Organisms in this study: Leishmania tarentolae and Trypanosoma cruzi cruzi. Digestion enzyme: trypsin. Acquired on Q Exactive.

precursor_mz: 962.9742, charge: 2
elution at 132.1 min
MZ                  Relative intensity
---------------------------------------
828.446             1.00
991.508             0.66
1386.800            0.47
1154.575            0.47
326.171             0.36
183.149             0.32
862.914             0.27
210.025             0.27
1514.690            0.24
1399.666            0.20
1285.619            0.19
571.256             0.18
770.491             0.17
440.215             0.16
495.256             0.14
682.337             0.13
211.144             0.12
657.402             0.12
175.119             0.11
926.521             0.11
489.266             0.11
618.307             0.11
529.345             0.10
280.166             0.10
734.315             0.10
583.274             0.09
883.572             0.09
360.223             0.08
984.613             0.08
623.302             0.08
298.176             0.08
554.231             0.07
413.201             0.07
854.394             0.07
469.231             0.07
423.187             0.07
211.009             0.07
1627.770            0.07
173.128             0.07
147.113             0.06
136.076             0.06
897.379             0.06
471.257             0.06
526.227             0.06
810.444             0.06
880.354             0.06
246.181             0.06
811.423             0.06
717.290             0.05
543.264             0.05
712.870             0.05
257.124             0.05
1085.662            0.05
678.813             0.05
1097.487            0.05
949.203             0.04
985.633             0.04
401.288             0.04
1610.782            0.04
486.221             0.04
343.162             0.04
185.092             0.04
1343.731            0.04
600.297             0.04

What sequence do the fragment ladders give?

Precursor neutral mass is 1923.934 Da (m/z 962.9742, charge state 2+).

y fragments, read from the C-terminus, starting with one water and one proton (19.018):
y1 147.113: +128.095 = K
y2 246.181: +99.068 = V
y3 360.223: +114.042 = N
y4 489.266: +129.043 = E
y5 618.307: +129.041 = E
y7 828.446: +210.139 = possibly L/I + P
y8 991.508: +163.062 = Y
y9 1154.575: +163.067 = Y
y10 1285.619: +131.044 = M
y11 1399.666: +114.047 = N
y12 1514.690: +115.024 = D
y13 1627.770: +113.080 = L/I
Final y -> MH+: 297.17 = unidentified residues

For the b series, read from the N-terminus and start from a proton (1.007):
b 298.176: +297.169 = unidentified residues
b 1097.487: +799.311 = unidentified residues

Combined: [gap 297.169]LDNMYY[gap 210.139]EENVK. These steps give only the mass of each gap. Read L as L or I.

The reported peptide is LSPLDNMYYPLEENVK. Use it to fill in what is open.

LSP weighs 297.169, for the gap of 297.169.
PL weighs 210.137, for the gap of 210.139.
The whole peptide comes to 1923.929 Da, against 1923.934 measured.

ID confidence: 0.99
Marked peaks: 828.446 = y7, 991.508 = y8, 1154.575 = y9, 326.171 = int. PLD, 183.149 = int. PL-CO, 862.914 = y14 2+, 1514.690 = y12, 1399.666 = y11, 1285.619 = y10, 571.256 = int. PLDNM, 440.215 = int. PLDN, 682.337 = int. PLEENV, 211.144 = int. PL, 489.266 = y4, 618.307 = y5, 280.166 = b3-H2O, 734.315 = int. PLDNMY, 583.274 = int. PLEEN, 360.223 = y3, 623.302 = b6-NH3, 298.176 = b3, 413.201 = int. SPLD, 854.394 = y14-NH3 2+, 469.231 = int. PLEE, 1627.770 = y13, 173.128 = a2, 147.113 = y1, 136.076 = immonium Y, 471.257 = y4-H2O, 810.444 = y7-H2O, 246.181 = y2, 811.423 = y7-NH3, 1097.487 = b9, 486.221 = int. LEEN, 343.162 = int. LDN, 185.092 = int. SP, 600.297 = y5-H2O